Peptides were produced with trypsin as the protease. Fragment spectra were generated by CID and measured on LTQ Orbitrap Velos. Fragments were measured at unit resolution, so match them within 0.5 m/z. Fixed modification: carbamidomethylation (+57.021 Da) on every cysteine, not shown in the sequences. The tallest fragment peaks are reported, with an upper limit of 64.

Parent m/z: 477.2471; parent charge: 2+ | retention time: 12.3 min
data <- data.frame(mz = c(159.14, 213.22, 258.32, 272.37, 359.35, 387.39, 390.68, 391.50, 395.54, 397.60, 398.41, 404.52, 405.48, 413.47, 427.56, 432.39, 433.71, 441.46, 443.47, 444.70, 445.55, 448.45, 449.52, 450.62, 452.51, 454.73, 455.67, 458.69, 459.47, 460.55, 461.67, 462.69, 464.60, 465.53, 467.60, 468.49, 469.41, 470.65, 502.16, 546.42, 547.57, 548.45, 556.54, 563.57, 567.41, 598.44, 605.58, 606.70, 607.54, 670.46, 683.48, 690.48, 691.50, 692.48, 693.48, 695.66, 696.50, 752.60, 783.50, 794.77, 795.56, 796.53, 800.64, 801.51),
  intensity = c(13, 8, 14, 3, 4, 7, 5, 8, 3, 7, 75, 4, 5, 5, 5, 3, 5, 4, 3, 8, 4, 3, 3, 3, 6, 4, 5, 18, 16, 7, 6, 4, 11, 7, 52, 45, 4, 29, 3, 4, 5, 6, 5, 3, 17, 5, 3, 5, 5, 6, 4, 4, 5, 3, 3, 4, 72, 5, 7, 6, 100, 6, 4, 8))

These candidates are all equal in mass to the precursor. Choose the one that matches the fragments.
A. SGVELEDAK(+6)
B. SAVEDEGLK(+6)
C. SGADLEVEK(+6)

B fits best.

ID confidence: secure, 99%
Annotation:
159.14: b2
258.32: b3
359.35: a4
387.39: b4
398.41: y7²⁺
452.51: y4
567.41: y5
670.46: b7-H2O
696.50: y6
783.50: b8-H2O
795.56: y7
796.53: y7+i
801.51: b8